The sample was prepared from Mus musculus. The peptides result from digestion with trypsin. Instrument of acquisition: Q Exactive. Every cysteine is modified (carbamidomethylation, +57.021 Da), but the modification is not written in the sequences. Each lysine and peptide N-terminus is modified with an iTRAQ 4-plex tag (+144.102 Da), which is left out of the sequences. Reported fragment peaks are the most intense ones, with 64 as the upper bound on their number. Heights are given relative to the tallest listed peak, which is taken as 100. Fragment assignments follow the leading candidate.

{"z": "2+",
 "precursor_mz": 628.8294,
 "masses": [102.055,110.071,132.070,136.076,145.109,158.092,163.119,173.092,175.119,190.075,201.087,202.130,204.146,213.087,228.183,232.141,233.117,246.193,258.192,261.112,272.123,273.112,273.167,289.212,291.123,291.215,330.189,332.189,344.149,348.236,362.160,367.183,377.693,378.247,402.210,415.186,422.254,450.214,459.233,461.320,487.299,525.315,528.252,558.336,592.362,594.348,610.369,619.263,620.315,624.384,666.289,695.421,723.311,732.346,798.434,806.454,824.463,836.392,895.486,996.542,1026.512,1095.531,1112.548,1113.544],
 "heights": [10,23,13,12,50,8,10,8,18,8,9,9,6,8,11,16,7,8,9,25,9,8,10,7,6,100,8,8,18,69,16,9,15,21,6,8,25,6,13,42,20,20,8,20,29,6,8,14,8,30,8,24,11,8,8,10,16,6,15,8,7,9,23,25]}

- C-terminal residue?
  Lysine, K.

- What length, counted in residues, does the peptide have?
  Peptide length = 8 residues.

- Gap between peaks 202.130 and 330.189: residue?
  The distance between the peaks is 128.059, which fits the residue mass of glutamine (Q), 128.059.

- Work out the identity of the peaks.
  y1 +K = 291.215 | y2 +S = 378.247 | y3 +F = 525.315 | y5 +CI = 798.434 | b1 +G = 202.130 | b2 +Q = 330.189 | b3 +E = 459.233 | b4 +C = 619.263 | b5 +I = 732.346 | precursor-NH3++ = 620.315 | immonium E = 102.055 | cleaved tag = 145.109

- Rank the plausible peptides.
  GQECIFSK (99%)

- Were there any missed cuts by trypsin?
  No.

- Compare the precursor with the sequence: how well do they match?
  The m/z calculates to 628.8310, so the error is -2.5 ppm.

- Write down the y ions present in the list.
  y1, y2, y3 and y5.